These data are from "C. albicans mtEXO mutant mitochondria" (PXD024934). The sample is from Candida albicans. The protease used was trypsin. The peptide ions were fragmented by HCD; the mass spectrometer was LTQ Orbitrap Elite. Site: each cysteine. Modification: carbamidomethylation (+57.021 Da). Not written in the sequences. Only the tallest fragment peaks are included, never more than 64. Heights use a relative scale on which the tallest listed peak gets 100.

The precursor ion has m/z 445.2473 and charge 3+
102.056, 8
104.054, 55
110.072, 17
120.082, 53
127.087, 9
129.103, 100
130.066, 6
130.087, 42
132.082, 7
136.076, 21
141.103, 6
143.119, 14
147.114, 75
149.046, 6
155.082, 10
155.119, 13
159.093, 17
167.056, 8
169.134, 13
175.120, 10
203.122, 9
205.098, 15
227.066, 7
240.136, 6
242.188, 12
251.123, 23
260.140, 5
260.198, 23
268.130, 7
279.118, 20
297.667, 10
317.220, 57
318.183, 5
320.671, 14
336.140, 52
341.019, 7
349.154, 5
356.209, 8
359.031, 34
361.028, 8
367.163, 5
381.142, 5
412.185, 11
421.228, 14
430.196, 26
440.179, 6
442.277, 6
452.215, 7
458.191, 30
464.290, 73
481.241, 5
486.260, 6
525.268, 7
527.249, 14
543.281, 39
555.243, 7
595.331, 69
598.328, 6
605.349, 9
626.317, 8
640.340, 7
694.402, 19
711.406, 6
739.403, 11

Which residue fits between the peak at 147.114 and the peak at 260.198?
Difference 113.084, in line with leucine or isoleucine (L/I) (residue mass 113.084).

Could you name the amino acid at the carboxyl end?
Lysine, i.e. K.

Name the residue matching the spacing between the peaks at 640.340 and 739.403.
The two peaks differ by 99.063; this matches valine (V), residue mass 99.068.

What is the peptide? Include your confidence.
- IKEDGPVMFGLK 99%

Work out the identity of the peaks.
| m/z | ion |
|---|---|
| 147.114 | y1 |
| 260.198 | y2 |
| 317.220 | y3 |
| 464.290 | y4 |
| 595.331 | y5 |
| 694.402 | y6 |
| 242.188 | b2 |
| 486.260 | b4 |
| 543.281 | b5 |
| 640.340 | b6 |
| 320.671 | b6^2 |
| 739.403 | b7 |
| 129.103 | y1-18 |
| 130.087 | y1-17 |
| 525.268 | b5-18 |
| 711.406 | a7 |
| 127.087 | int. GP-28 |
| 155.082 | int. GP |
| 205.098 | int. FG |
| 251.123 | int. MF-28 |
| 279.118 | int. MF |
| 318.183 | int. FGL |
| 336.140 | int. MFG |
| 430.196 | int. KEDG |
| 102.056 | E immonium |
| 104.054 | M immonium |
| 120.082 | F immonium |

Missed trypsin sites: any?
1, C-terminal to K2.

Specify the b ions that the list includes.
b2, b4, b5, b6 and b7.

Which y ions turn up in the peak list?
y1, y2, y3, y4, y5 and y6.